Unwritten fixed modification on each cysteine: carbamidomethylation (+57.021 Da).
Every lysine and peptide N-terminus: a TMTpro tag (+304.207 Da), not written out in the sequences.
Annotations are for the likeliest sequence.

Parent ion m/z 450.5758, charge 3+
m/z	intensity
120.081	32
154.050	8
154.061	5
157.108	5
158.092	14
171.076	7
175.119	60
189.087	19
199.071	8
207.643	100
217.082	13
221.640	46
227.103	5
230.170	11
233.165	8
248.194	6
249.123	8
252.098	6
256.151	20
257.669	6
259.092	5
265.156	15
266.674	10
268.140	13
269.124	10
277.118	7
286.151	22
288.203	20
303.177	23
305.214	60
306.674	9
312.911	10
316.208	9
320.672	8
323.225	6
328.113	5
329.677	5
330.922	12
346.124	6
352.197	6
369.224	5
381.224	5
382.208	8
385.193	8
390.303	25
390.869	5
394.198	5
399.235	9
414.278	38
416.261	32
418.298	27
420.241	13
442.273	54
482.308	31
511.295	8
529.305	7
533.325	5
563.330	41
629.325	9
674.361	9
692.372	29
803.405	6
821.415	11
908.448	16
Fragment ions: 175.12 (y1 +R), 303.18 (y2 +Q), 416.26 (y3 +L), 563.33 (y4 +F), 692.37 (y5 +E), 821.42 (y6 +E), 908.45 (y7 +S), 442.27 (b1 +H), 221.64 (b1++), 529.31 (b2 +S), 265.16 (b2++), 329.68 (b3++ +E), 394.20 (b4++ +E), 157.11 (y1-H2O), 158.09 (y1-NH3), 286.15 (y2-NH3), 399.24 (y3-NH3), 674.36 (y5-H2O), 803.41 (y6-H2O), 511.30 (b2-H2O), 256.15 (b2-H2O++), 320.67 (b3-H2O++), 385.19 (b4-H2O++), 414.28 (a1), 189.09 (internal SE-CO), 199.07 (internal SE-H2O), 217.08 (internal SE), 249.12 (internal EF-CO), 259.09 (internal EE), 277.12 (internal EF), 328.11 (internal SEE-H2O), 346.12 (internal SEE), 120.08 (F immonium), 305.21 (whole tag)
Peptide: HSEEFLQR (confident, 99%)
Molecular formula: C53[13C]7H93N15[15N]2O18; Calculated mass: 1348.7060 Da; Intensity explained: 62%; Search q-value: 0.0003; Neutral mass: 1348.706 Da; Order taken from the database: none

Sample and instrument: Origin (species): Rattus norvegicus. Conditions of this sample: material: whole brain. Protease: trypsin. Acquisition: HCD on Orbitrap Fusion.